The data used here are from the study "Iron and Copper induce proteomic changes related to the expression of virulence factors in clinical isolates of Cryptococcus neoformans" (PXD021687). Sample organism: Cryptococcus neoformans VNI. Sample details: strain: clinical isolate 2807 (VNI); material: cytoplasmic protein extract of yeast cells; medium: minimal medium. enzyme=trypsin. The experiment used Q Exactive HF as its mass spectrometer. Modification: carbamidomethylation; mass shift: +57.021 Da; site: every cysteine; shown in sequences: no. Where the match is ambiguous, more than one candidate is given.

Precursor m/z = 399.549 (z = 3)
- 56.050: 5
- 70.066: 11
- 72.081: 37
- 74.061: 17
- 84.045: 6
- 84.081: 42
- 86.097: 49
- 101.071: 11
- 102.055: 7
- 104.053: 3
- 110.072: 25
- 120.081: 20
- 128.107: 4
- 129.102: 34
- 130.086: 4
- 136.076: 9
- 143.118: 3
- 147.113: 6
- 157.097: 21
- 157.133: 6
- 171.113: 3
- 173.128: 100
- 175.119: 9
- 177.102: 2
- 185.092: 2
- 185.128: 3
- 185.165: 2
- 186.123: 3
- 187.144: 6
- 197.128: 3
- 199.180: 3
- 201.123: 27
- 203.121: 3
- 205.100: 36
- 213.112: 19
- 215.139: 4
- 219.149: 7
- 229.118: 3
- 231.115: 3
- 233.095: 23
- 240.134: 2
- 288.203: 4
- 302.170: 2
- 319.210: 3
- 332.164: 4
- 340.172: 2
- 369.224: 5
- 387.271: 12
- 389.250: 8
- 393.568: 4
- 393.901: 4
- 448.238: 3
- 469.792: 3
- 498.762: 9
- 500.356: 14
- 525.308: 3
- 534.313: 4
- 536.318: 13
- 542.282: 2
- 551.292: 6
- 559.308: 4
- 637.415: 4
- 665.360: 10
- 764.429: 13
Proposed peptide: TVTMVEFGGKK - 99%
Modifications: none
Chemical formula: C53H89N13O16S
Matched intensity: 51%
Protein match: Urease (URE1, O13465)
Location: 210-220
Organism: Cryptococcus neoformans
Observed mass: 1195.625 Da
Matched peaks: 72.081 [imm(V)], 74.061 [y1^2], 84.045 [imm(E-H2O)], 84.081 [imm(K-NH3)], 102.055 [imm(E)], 104.053 [imm(M)], 120.081 [imm(F)], 129.102 [y1-H2O], 130.086 [y1-NH3], 147.113 [y1], 173.128 [a2], 201.123 [b2], 302.170 [b3], 332.164 [int VTM], 389.250 [y4], 448.238 [y8^2], 498.762 [y9^2], 536.318 [y5], 665.360 [y6], 764.429 [y7]